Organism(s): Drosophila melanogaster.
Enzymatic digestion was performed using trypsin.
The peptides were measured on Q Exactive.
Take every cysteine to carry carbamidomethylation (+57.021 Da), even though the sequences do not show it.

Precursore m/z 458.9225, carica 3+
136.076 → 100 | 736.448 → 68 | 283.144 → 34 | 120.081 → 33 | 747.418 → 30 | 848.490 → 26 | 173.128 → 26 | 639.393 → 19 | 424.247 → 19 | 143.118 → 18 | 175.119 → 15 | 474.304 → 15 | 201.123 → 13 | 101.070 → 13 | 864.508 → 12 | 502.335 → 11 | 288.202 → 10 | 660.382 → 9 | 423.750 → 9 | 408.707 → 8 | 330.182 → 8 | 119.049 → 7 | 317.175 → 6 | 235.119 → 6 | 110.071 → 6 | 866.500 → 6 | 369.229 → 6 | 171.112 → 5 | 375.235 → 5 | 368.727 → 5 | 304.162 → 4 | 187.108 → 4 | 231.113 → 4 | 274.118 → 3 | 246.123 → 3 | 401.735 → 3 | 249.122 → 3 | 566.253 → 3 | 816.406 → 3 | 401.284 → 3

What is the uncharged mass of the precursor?
Neutral mass = 3 × (m/z − 1.00728) = 1373.746 Da.

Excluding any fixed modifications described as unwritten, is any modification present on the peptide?
None.

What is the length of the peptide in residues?
It has 11 residues.

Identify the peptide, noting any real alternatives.
#1 YFTVQPHTLIR: 0.99

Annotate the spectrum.
Q immonium = 101.070, H immonium = 110.071, F immonium = 120.081, Y immonium = 136.076, int TV-CO = 173.128, y1 = 175.119, int TV = 201.123, int FT-H2O = 231.113, int PH = 235.119, int FT = 249.122, a2 = 283.144, y2 = 288.202, y6 2+ = 368.727, y3 = 401.284, y7-H2O 2+ = 423.750, y7-NH3 2+ = 424.247, y4 = 502.335, y5 = 639.393, y6 = 736.448, y7 = 864.508
Likely co-fragmented peptide: GISWVTVR [z=2] - b2 = 171.112, y3 = 375.235, y4 = 474.304, y5 = 660.382, y6 = 747.418